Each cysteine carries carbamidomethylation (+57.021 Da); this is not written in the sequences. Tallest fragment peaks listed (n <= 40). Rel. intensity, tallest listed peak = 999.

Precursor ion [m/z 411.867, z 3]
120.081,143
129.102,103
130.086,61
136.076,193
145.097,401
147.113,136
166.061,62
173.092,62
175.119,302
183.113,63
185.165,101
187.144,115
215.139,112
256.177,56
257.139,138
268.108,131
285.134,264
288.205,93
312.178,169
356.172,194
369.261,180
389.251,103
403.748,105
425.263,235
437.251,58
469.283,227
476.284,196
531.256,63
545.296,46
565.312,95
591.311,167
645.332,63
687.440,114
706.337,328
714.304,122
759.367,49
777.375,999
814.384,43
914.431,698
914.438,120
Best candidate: TAFHADDSTLR
Confidence: very high, 99%
Elemental formula: C52H80N16O19; Backbone bonds with an ion: 9 of 10; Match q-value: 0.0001; Precursor neutral mass: 1232.579 Da; Order not fixed by the main ion series: T1-A2
Interpreted peaks:
120.081,143 = F immonium
129.102,103 = ?
130.086,61 = ?
136.076,193 = ?
145.097,401 = a2
147.113,136 = ?
166.061,62 = ?
173.092,62 = b2
175.119,302 = y1
183.113,63 = ?
185.165,101 = ?
187.144,115 = int TL-CO
215.139,112 = int TL
256.177,56 = ?
257.139,138 = int FH-CO
268.108,131 = ?
285.134,264 = int FH
288.205,93 = y2
312.178,169 = ?
356.172,194 = int AFH
369.261,180 = ?
389.251,103 = y3
403.748,105 = ?
425.263,235 = ?
437.251,58 = ?
469.283,227 = ?
476.284,196 = y4
531.256,63 = y9 2+
545.296,46 = ?
565.312,95 = ?
591.311,167 = y5
645.332,63 = ?
687.440,114 = ?
706.337,328 = y6
714.304,122 = ?
759.367,49 = y7-H2O
777.375,999 = y7
814.384,43 = ?
914.431,698 = y8
914.438,120 = ?

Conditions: Organisms in this study: Spodoptera frugiperda and Trichoplusia ni. Experimental condition: strain: High Five; material: cells; extract: tryptic peptides, high pH reversed-phase prefractionated; method: MaxQuant Andromeda peak list, HCD FTMS. Enzymatic digestion was performed using trypsin. Fragment m/z values are singly charged equivalents where a charge could be assigned, and as recorded otherwise.